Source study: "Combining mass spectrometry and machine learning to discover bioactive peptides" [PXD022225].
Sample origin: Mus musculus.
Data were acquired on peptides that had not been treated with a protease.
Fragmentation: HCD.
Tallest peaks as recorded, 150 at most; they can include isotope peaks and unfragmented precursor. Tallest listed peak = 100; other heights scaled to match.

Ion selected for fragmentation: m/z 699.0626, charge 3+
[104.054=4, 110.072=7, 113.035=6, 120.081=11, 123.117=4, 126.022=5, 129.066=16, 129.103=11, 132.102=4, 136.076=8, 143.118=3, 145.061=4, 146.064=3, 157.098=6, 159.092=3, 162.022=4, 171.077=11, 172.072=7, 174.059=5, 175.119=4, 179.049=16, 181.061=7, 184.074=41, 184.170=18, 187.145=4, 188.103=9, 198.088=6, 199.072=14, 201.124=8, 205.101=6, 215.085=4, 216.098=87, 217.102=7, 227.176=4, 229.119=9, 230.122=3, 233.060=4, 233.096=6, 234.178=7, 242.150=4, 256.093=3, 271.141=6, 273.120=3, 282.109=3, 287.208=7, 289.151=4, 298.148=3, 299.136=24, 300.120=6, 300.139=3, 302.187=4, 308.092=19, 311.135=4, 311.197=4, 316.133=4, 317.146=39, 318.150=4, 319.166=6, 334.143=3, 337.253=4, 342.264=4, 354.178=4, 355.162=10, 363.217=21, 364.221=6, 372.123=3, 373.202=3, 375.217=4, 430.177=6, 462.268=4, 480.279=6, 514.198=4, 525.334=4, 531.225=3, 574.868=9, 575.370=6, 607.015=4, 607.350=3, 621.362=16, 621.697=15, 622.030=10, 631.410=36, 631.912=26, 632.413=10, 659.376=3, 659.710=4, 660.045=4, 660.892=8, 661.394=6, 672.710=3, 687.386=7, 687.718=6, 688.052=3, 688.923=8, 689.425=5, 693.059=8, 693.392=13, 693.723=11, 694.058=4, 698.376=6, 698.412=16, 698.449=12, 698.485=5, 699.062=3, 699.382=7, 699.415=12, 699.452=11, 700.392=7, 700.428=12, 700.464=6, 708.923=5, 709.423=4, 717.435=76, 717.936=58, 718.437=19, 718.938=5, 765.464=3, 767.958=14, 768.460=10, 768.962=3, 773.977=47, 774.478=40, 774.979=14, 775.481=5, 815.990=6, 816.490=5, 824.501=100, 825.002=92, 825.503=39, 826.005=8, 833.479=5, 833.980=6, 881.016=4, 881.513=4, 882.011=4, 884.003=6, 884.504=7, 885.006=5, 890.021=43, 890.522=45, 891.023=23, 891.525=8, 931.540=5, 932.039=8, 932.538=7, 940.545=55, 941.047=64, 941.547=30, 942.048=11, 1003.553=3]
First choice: TNTMTLGDIVYKRVSKRI
Confidence in the match: 0.99
Modified residues: none; Formula: C91H159N27O27S; Theoretical neutral mass: 2094.1619 Da; Error: +1.9 ppm; Bonds covered: 10 of 17; Organism: Mus musculus
Assigned peaks:
y14 2+ 824.501
y14 2+ isotope 825.002
b2 216.098
y12 2+ 717.435
y16 2+ isotope 941.047
y12 2+ isotope 717.936
y16 2+ 940.545
y13 2+ 773.977
y15 2+ isotope 890.522
y15 2+ 890.021
y13 2+ isotope 774.478
b3 317.146
y14 2+ 2nd isotope 825.503
y10 2+ 631.410
y16 2+ 2nd isotope 941.547
y10 2+ isotope 631.912
b3-H2O 299.136
y15 2+ 2nd isotope 891.023
y12 2+ 2nd isotope 718.437
y13 2+ 2nd isotope 774.979
b2-NH3 199.072
parent-NH3 3+ 693.392
y16 2+ 3rd isotope 942.048
parent-NH3 3+ isotope 693.723
y10 2+ 2nd isotope 632.413
y9 2+ 574.868
a2 188.103
int(DI) 229.119
y15 2+ 3rd isotope 891.525
y14 2+ 3rd isotope 826.005
immonium Y 136.076
int(DI-CO) 201.124
y16-NH3 2+ 932.039
parent-H2O 3+ 693.059
y11 2+ 688.923
b2 isotope 217.102
y16-NH3 2+ isotope 932.538
b2-H2O 198.088
b4-H2O 430.177
int(TM-CO) 205.101
y14-NH3 2+ 815.990
b3-NH3 300.120
y9 2+ isotope 575.370
int(TM) 233.096
y11 2+ isotope 689.425
y14-NH3 2+ isotope 816.490
y12 2+ 3rd isotope 718.938
y13 2+ 3rd isotope 775.481
y16-H2O 2+ 931.540
y12-NH3 2+ 708.923
int(TMT-H2O) 316.133
immonium M 104.054
y15-H2O 2+ 881.016
y12-NH3 2+ isotope 709.423
y8 2+ 525.334
y15-H2O 2+ isotope 881.513
parent-NH3 3+ 2nd isotope 694.058
y1 132.102
a3 289.151
b3 isotope 318.150
y15-H2O 2+ 2nd isotope 882.011
int(TM-H2O) 215.085
parent 3+ 699.062
b3-H2O isotope 300.139
b5-H2O 531.225
y13-NH3 2+ 765.464
int(DI) isotope 230.122
int(TMT) 334.143